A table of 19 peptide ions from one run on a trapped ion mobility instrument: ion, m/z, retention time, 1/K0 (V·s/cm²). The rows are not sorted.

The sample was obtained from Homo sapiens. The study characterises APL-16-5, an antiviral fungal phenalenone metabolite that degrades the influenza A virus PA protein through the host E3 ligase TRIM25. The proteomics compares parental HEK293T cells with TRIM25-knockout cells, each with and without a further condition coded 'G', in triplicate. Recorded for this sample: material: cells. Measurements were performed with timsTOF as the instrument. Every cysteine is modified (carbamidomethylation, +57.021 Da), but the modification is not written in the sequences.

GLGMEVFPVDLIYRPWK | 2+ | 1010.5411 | 85.8 min | 1.225
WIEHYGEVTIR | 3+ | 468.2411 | 39.6 min | 0.765
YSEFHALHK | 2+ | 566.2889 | 12.6 min | 0.892
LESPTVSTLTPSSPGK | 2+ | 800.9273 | 38.4 min | 1.056
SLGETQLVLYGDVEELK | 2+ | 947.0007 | 71.9 min | 1.225
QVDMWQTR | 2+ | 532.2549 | 30.0 min | 0.857
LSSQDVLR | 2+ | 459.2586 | 23.5 min | 0.819
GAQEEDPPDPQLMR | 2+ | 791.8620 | 31.9 min | 1.031
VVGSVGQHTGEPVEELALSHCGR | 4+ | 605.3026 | 37.3 min | 0.929
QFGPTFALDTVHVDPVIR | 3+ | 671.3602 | 73.2 min | 0.955
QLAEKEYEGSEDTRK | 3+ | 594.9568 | 8.0 min | 0.876
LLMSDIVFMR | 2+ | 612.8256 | 78.7 min | 0.927
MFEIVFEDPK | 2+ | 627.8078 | 68.5 min | 0.966
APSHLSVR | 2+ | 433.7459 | 8.4 min | 0.804
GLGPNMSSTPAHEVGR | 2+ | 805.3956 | 24.6 min | 1.026
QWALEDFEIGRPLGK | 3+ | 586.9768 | 71.0 min | 0.875
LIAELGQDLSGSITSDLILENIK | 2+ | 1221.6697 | 87.3 min | 1.300
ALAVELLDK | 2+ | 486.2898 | 51.3 min | 0.828
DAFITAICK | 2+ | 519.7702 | 46.8 min | 0.856